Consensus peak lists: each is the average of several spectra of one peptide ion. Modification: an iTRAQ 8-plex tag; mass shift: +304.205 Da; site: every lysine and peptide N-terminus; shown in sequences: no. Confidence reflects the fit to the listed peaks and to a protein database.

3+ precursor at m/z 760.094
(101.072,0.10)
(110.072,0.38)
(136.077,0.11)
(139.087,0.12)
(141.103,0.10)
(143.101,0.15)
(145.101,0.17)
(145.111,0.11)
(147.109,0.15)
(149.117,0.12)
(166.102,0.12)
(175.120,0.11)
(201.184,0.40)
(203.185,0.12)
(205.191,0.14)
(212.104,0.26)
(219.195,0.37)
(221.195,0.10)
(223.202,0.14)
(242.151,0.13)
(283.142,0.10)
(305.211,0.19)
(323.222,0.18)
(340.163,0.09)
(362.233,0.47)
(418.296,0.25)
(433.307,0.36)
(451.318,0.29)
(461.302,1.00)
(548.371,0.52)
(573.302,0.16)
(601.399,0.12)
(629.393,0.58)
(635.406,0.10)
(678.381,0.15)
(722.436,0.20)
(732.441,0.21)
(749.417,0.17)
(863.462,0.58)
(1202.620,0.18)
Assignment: LMEANPNAGIIQSSPK
Confidence in the match: confident
Not ruled out: none close
Modifications: only the fixed ones
Formula: C85[13C]14H168N26[15N]2O30S
Monoisotopic mass: 2277.2612 Da
Explained intensity: 37%
From protein: Glucans biosynthesis glucosyltransferase H (mdoH, P62517)
Location: 362-377
Fragment annotation:
863.462 b5
548.371 y2
433.307 y1-H2O
451.318 y1
418.296 b1
722.436 y4
305.211 cleaved tag
1202.620 b9
749.417 b4
678.381 b3
242.151 AGI internal
101.072 Q immonium
283.142 ANP internal
635.406 y3
340.163 PNAG internal

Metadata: Source species: Escherichia coli. The spectra were recorded with HCD fragmentation.